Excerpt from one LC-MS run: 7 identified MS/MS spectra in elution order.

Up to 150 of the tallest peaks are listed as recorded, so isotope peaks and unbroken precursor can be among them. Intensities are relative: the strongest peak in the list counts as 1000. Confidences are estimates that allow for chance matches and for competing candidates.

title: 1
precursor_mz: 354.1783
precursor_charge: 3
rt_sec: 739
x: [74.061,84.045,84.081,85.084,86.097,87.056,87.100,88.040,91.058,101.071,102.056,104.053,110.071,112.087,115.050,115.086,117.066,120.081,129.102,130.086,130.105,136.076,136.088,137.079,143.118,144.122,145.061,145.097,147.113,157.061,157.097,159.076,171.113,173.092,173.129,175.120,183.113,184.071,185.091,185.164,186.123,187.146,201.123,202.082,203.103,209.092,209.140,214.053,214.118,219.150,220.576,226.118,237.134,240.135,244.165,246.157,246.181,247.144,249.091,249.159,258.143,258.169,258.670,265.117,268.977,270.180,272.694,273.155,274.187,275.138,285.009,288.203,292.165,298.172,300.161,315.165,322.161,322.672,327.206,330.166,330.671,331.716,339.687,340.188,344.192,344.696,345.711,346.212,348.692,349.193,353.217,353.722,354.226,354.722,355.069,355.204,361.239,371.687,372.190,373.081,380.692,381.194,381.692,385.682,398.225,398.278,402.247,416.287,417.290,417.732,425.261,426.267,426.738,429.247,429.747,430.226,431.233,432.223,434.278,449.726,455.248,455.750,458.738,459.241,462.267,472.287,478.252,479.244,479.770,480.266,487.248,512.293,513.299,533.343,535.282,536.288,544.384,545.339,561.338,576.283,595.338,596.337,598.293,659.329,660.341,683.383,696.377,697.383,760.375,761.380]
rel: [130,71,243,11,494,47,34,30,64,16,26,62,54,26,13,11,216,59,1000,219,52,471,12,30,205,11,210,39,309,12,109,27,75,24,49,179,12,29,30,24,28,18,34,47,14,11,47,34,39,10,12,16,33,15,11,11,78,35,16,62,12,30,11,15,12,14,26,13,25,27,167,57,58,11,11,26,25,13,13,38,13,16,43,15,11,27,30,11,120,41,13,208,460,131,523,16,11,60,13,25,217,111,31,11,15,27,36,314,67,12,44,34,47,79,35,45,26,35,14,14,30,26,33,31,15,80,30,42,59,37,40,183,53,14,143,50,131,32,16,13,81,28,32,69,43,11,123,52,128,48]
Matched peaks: imm. L/I (86.097) | y6 2+ (380.692) | a2 (117.066) | b2 (145.061) | y4 (512.293) | y1 (175.120) | imm. T (74.061) | y6 (760.375) | y6-CH4SO (696.377) | y6-CH4SO 2+ (348.692) | y6 2+ isotope (381.194) | y5 (659.329) | imm. M (104.053) | y6-H2O 2+ (371.687) | y2 (288.203) | imm. H (110.071) | y4 isotope (513.299) | y6-CH4SO isotope (697.383) | y6 isotope (761.380) | y8-CH4SO 2+ (426.738) | b3 (202.082) | y7 2+ (430.226) | y3 (425.261) | y6-CH4SO 2+ isotope (349.193) | y9 2+ (487.248) | GGV internal (214.118) | y5 2+ (330.166) | imm. L/I isotope (87.100) | y8 2+ (458.738) | y6 2+ 2nd isotope (381.692) | y8 2+ isotope (459.241) | y9-CH4SO 2+ (455.248) | b3-H2O (184.071) | y9-CH4SO 2+ isotope (455.750) | imm. R-NH3 (112.087) | GGVT internal (315.165) | y7-CH4SO 2+ (398.225) | GVT-H2O internal (240.135) | y5 2+ isotope (330.671) | y6-H2O 2+ isotope (372.190) | GVT internal (258.143) | y5-CH4SO 2+ (298.172)
First choice: SGGVTM(ox)SHLR
Probability correct: 99%
Error: -0.1 ppm

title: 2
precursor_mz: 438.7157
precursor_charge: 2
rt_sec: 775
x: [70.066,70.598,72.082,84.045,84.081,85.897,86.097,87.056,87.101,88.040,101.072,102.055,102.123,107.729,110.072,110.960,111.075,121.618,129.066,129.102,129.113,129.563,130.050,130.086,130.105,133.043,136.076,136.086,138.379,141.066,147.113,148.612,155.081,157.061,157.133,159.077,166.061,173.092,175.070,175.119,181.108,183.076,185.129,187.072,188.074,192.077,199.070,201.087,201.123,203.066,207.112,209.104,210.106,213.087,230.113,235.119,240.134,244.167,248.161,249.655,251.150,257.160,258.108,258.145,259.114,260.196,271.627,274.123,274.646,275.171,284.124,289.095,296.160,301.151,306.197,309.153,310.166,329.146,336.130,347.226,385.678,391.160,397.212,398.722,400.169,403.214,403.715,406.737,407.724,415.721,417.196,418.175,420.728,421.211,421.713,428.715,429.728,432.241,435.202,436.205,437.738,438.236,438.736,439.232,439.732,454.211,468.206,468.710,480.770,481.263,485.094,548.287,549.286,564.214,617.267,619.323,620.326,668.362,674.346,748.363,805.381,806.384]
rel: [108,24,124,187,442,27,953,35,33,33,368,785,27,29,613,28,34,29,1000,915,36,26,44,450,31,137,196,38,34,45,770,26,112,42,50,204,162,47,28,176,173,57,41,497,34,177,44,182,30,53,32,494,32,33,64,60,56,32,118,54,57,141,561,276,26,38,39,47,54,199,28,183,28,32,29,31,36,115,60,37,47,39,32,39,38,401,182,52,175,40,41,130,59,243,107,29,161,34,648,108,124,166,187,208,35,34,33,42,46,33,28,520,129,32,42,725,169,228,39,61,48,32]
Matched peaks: b2 (129.066) | imm. L/I (86.097) | y1-H2O (129.102) | imm. E (102.055) | y1 (147.113) | y5 (619.323) | y3 (435.202) | b3 (258.108) | y4 (548.287) | GE internal (187.072) | y1-NH3 (130.086) | imm. K-NH3 (84.081) | a2 (101.072) | y2-NH3 (258.145) | GE-CO internal (159.077) | y2 (275.171) | imm. E-H2O (84.045) | C(cam)Q internal (289.095) | EA internal (201.087) | y5 isotope (620.326) | y2-H2O (257.160) | imm. C(cam) (133.043) | y3-NH3 (418.175) | y4 isotope (549.286) | b4 (329.146) | y3 isotope (436.205) | a3 (230.113) | y6 (748.363) | EA-H2O internal (183.076) | y4 2+ (274.646) | AL-CO internal (157.133) | y7 (805.381) | EA-CO internal (173.092) | LC(cam) internal (274.123) | AL internal (185.129) | y5 2+ (310.166) | GE internal isotope (188.074) | imm. L/I isotope (87.101) | y7 isotope (806.384) | a4 (301.151) | b3 isotope (259.114)
First choice: AGEALC(cam)QK
Probability correct: 99%
Error: -0.3 ppm

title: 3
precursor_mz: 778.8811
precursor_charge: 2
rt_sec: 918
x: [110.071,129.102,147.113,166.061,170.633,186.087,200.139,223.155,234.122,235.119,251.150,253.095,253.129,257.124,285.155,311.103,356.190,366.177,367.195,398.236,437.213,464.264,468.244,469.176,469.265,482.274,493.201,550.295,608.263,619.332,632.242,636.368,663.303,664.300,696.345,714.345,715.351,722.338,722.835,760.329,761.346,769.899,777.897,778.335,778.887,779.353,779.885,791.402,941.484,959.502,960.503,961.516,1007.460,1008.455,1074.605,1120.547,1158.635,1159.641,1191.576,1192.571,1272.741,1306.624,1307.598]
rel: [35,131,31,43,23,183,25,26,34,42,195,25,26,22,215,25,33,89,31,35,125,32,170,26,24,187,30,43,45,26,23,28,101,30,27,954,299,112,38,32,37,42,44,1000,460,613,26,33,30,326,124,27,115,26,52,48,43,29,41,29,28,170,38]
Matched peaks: b2 (251.150) | y12 (1306.624) | y1-H2O (129.102) | b4 (437.213) | y9 (1007.460) | y13 2+ (722.338) | b3 (366.177) | y10 (1120.547) | b5 (550.295) | y11 (1191.576) | y13 2+ isotope (722.835) | imm. H (110.071) | y7 (791.402) | y1 (147.113) | y11 isotope (1192.571) | a2 (223.155) | y9 isotope (1008.455)
First choice: LHDAISESAKDNEK
Probability correct: 99%
Error: -0.1 ppm

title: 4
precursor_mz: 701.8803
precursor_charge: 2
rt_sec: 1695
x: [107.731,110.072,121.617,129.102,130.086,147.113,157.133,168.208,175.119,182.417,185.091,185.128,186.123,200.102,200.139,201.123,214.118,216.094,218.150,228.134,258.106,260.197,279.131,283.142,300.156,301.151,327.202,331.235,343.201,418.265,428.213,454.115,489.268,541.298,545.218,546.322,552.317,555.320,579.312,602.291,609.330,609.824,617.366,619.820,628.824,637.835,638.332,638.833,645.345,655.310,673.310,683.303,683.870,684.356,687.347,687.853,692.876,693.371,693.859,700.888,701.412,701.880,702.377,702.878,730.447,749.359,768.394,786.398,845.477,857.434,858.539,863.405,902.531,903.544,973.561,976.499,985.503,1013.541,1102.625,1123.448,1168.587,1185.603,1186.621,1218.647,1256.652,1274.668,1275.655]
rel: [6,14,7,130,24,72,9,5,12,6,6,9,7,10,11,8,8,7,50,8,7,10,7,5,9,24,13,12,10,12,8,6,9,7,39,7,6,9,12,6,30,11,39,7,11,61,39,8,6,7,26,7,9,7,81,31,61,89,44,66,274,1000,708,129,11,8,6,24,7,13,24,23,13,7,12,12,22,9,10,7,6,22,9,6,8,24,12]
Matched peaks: prec 2+ (701.880) | prec 2+ isotope (702.377) | y1-H2O (129.102) | prec 2+ 2nd isotope (702.878) | prec-NH3 2+ (693.371) | y1 (147.113) | y12 2+ (637.835) | prec-H2O 2+ (692.876) | y2 (218.150) | y6 (617.366) | y12 2+ isotope (638.332) | b5 (545.218) | y11 2+ (609.330) | b6 (673.310) | b3 (301.151) | y8 (858.539) | y12 (1274.668) | b7 (786.398) | y1-NH3 (130.086) | b11 (1185.603) | b9 (985.503) | b8 (857.434) | y3 (331.235) | y9 (973.561) | y4 (418.265) | b12 2+ (628.824) | y2-H2O (200.139) | y7 (730.447) | y10 (1102.625) | AQ internal (200.102) | IA-CO internal (157.133) | IA internal (185.128) | y12 2+ 2nd isotope (638.833) | b12 (1256.652) | y2-NH3 (201.123) | b6-H2O (655.310) | b12-H2O 2+ (619.820) | y5 (546.322) | b2 (186.123) | b11-NH3 (1168.587) | b7-H2O (768.394) | b3-H2O (283.142)
First choice: KGDEDKIAQSLAK
Probability correct: 99%
Error: -0.2 ppm

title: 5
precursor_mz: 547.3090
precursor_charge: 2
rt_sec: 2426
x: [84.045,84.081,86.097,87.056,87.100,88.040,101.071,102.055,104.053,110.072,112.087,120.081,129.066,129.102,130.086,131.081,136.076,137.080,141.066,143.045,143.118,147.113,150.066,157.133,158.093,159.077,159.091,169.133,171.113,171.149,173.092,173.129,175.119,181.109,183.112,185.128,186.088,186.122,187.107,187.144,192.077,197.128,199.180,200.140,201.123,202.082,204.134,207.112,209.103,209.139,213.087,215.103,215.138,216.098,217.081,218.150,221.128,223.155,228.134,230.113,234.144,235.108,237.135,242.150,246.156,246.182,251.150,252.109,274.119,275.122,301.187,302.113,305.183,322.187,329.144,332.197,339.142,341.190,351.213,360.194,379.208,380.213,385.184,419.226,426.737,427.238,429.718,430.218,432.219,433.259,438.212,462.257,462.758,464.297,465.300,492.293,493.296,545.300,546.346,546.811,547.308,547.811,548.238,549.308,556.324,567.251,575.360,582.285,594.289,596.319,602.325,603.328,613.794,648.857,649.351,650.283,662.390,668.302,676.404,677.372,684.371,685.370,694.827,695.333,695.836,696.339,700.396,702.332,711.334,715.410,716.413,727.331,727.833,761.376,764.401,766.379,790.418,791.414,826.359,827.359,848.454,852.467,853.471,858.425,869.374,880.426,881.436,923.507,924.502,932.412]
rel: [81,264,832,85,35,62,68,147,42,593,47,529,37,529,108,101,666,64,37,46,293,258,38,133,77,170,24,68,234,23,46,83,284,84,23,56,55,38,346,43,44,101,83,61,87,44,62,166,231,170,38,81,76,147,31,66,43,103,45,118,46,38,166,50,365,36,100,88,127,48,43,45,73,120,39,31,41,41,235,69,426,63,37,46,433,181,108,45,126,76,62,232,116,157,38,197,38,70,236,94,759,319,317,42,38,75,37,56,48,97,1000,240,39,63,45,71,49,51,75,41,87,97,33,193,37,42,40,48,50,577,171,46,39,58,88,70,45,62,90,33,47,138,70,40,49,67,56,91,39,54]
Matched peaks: y6 (602.325) | imm. L/I (86.097) | prec 2+ (547.308) | imm. H (110.072) | y7 (715.410) | y8 2+ (426.737) | b4 (379.208) | y2 (246.156) | prec 2+ isotope (547.811) | a2 (143.118) | y1 (175.119) | y6 isotope (603.328) | a4 (351.213) | b2 (171.113) | y9 2+ (462.257) | AH internal (209.103) | b5 (492.293) | y8 2+ isotope (427.238) | y7 isotope (716.413) | a5 (464.297) | imm. E (102.055) | y8 (852.467) | IA-CO internal (157.133) | y4 (432.219) | IAH internal (322.187) | y9 2+ isotope (462.758) | HI-CO internal (223.155) | HI internal (251.150) | y9 (923.507) | AH-CO internal (181.109) | imm. E-H2O (84.045) | y1-NH3 (158.093) | y8 isotope (853.471) | y5 (545.300) | b4 isotope (380.213) | IA internal (185.128) | b3 (242.150) | b9 (848.454) | imm. R-NH3 (112.087) | GIG internal (228.134) | b6 (549.308) | y9 isotope (924.502) | a5 isotope (465.300) | b5 isotope (493.296) | imm. L/I isotope (87.100)
First choice: GIAHIGIGEAR
Probability correct: 99%
Error: -0.5 ppm
Probably mixed in: HNSVETFDEYNTGK, 3+, precursor 547.58. Ions: y1 (147.113) | y2 (204.134) | b2 (252.109) | y3 (305.183) | b3 (339.142) | y4 (419.226) | b4 (438.212) | b5 (567.251) | y5 (582.285) | b6 (668.302) | y6 (711.334) | y7 (826.359)

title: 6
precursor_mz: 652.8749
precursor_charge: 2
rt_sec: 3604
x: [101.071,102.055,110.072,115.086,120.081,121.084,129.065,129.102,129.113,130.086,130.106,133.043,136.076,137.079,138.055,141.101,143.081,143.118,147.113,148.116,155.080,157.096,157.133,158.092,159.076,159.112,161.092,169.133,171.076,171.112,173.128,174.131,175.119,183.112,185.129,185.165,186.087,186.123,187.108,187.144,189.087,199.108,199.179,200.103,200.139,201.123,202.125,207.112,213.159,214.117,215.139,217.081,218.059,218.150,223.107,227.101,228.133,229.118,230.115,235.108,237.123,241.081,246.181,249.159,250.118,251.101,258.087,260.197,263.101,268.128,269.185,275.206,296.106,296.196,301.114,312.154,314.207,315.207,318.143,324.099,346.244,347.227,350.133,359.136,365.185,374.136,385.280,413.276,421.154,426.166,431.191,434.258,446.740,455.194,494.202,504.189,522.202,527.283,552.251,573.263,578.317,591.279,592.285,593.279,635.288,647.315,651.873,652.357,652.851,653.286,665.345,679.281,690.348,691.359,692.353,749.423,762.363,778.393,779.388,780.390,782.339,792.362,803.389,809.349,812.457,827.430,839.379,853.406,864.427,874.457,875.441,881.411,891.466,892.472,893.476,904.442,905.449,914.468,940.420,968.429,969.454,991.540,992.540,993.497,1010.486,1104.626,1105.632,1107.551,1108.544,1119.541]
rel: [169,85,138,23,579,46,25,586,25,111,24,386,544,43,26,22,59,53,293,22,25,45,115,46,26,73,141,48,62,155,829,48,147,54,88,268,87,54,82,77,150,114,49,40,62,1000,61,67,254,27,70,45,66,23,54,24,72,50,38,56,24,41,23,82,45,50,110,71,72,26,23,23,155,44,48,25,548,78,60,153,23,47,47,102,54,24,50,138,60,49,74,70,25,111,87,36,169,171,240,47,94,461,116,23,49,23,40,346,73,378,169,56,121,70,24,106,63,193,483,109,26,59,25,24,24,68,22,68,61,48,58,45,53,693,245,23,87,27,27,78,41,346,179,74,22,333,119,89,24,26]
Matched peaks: b2 (201.123) | a2 (173.128) | y9 (892.472) | y1-H2O (129.102) | b3 (314.207) | y8 (779.388) | y10 (991.540) | y11 (1104.626) | y1 (147.113) | y9 isotope (893.476) | y10 isotope (992.540) | y7 (665.345) | b4 (413.276) | y11 isotope (1105.632) | y1-NH3 (130.086) | y8 isotope (780.390) | y6 (578.317) | b3 isotope (315.207) | y2 (260.197) | y4 (434.258) | y8-NH3 (762.363) | b2 isotope (202.125) | y9-NH3 (875.441) | b2-H2O (183.112) | a4 (385.280) | a2 isotope (174.131) | y9-H2O (874.457) | y3 (347.227) | b3-H2O (296.196) | y9 2+ (446.740) | y1-H2O isotope (130.106) | y1 isotope (148.116)
First choice: TVLVINSGSSSIK
Probability correct: 99%
Error: +0.4 ppm

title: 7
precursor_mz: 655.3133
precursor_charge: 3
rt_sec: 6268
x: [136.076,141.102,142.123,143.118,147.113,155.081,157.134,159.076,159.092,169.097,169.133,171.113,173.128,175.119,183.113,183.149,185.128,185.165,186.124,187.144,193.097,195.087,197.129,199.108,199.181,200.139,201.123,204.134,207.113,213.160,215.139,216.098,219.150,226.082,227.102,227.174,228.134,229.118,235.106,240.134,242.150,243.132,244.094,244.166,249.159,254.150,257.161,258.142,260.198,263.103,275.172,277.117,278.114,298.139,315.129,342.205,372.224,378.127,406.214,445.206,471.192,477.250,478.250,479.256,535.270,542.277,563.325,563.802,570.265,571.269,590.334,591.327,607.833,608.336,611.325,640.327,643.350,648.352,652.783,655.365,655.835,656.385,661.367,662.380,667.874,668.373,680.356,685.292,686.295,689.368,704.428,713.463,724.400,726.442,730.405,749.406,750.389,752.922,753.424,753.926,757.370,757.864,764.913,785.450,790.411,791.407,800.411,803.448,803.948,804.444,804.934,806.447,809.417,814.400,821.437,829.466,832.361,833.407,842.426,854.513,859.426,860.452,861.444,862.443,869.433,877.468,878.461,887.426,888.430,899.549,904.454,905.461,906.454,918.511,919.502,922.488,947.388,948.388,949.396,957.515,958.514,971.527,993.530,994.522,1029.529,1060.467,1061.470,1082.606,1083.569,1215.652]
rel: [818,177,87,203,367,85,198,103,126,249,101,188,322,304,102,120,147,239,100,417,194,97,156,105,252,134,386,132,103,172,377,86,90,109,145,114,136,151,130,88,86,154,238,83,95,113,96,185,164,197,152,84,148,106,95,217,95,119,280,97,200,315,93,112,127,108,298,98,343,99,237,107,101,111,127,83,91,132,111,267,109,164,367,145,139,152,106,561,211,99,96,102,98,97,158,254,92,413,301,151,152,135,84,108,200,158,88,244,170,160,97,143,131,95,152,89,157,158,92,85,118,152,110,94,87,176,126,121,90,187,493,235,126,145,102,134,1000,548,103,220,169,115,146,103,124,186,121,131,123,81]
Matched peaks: b8 (947.388) | b6 (685.292) | b8 isotope (948.388) | y8 (904.454) | y1 (147.113) | y6 (661.367) | b5 (570.265) | y4 (477.250) | y3 (406.214) | y5 (590.334) | y8 isotope (905.461) | b6 isotope (686.295) | b4 (471.192) | y7 (790.411) | b9 (1060.467) | y2-NH3 (258.142) | y7 isotope (791.407) | b7 (832.361) | y2 (275.172) | b4-H2O 2+ (227.102) | y8-NH3 (887.426) | b9 isotope (1061.470) | DFD internal (378.127) | b8 2nd isotope (949.396) | b5 isotope (571.269) | b2 (195.087) | y2-H2O (257.161) | NEA internal (315.129) | y4 isotope (478.250) | y8-NH3 isotope (888.430) | y11 2+ (640.327)
First choice: HGEFVDFDINEALAMQK
Probability correct: 99%
Error: +1.8 ppm

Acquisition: Protease used: trypsin.